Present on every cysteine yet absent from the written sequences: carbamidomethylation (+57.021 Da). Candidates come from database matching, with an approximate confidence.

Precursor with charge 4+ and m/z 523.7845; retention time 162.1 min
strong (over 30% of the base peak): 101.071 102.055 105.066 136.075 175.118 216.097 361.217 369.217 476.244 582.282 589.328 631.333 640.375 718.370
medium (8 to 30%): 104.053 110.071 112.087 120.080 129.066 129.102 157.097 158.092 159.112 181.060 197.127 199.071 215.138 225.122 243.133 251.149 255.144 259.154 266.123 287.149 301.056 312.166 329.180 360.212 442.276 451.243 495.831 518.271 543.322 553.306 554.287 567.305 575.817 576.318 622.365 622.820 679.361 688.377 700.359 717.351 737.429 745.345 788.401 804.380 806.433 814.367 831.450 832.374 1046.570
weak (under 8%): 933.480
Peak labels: 101.071: imm(Q); 102.055: imm(E); 110.071: imm(H); 112.087: imm(R-NH3); 158.092: y1-NH3; 175.118: y1; 199.071: b2-NH3; 215.138: int. LE-CO; 216.097: b2; 225.122: int. LE-H2O; 243.133: int. LE; 251.149: int. LH; 266.123: int. HQ; 329.180: b3; 361.217: y3; 476.244: y4; 567.305: b10 2+; 589.328: y5; 622.820: b11-NH3 2+; 631.333: b11 2+; 679.361: b12-NH3 2+; 700.359: y6-H2O; 718.370: y6; 831.450: y7
Proposed peptide: SQLQAQLHQVQLELDSVR
Certainty: 99%
Calculated mass: 2091.1073 Da
Matched intensity: 50%
Measured neutral mass: 2091.109 Da
Residues whose order the peaks leave open: S1-Q2, Q4-V10, S16-V17

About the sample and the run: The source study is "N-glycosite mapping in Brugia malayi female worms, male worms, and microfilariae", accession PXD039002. Species sampled: Brugia malayi. Sample conditions: material: whole worms; time: adult male; treatment: PNGase F deglycosylation in 18O water; extract: total tryptic peptides (no enrichment). Protease used: trypsin. Spectrometer: Q Exactive.